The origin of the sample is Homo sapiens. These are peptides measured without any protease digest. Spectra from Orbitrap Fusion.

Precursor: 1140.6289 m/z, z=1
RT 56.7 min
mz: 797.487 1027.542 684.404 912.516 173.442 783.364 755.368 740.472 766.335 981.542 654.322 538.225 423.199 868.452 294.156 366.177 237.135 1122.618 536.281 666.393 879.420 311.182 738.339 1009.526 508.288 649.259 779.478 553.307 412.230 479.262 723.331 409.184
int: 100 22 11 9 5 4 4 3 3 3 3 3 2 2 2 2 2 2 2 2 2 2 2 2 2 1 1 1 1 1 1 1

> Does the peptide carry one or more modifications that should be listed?
No.

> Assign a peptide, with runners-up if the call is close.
{"VEDGPREILI": 0.99}

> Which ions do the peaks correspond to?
[(740.472, "y6"), (797.487, "y7"), (912.516, "y8"), (654.322, "b6"), (783.364, "b7"), (1009.526, "b9"), (779.478, "y7-H2O"), (766.335, "b7-NH3"), (879.420, "b8-NH3"), (755.368, "a7"), (981.542, "a9"), (1122.618, "precursor-H2O"), (311.182, "GPR internal")]

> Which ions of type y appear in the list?
y6, y7 and y8.

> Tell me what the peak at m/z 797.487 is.
The ion y7 accounts for m/z 797.487: the last 7 residues (GPREILI), charge 1+.